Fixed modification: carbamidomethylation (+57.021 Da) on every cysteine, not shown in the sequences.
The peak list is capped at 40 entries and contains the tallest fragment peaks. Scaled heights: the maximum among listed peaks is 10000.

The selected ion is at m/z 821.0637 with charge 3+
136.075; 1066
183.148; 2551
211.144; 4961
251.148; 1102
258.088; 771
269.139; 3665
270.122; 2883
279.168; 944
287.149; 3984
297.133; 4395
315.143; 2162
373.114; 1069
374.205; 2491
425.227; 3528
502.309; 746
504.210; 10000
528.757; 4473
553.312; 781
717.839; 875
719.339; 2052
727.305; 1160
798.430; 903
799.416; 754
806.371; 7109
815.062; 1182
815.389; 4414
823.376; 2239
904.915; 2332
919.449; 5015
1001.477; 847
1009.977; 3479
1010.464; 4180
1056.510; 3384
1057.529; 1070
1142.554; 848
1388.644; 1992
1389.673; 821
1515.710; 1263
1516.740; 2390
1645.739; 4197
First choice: QWKPLYPDDYVHISSKPCDL
Confidence: strong
Modifications: only the fixed ones; Monoisotopic mass: 2460.1784 Da; Bond coverage: 9 of 19; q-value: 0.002; From protein: ADAMTS-like protein 2 (Adamtsl2, Q7TSK7); Position in protein: 131-150; Taxon: Mus musculus; Observed mass: 2460.169 Da; Order not shown by the fragments: Q1-W2, P4-L5, P7-V11, S15-K16, P17-L20
Peak labels:
504.21: y4
719.34: y6
806.37: y7
919.45: y8
1056.51: y9
528.76: y9^2+
1645.74: y14
823.38: y14^2+
904.92: y15^2+
1009.98: y17^2+
315.14: b2
297.13: b2-H2O
425.23: b3-H2O
798.43: b6-H2O
799.42: b6-NH3
1388.64: b11-NH3
287.15: a2
815.06: parent-H2O^3+
815.39: parent-NH3^3+
183.15: int. PL-CO
211.14: int. PL
251.15: int. HI
258.09: int. PC
373.11: int. PCD
374.21: int. PLY
727.31: int. PDDYVH
136.08: imm. Y

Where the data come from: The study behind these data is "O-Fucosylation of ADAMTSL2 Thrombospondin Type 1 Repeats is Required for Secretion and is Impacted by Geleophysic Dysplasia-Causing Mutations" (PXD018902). The sample derives from Mus musculus. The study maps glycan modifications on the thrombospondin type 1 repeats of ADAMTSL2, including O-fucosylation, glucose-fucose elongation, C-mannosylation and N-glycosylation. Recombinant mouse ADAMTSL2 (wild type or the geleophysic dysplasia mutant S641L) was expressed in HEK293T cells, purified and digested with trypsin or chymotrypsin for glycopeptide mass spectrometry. Recorded for this sample: strain: HEK293T (expression host); material: purified recombinant ADAMTSL2-Myc-6xHis protein. The protease here was chymotrypsin. Note that the data were acquired on Q Exactive with HCD fragmentation.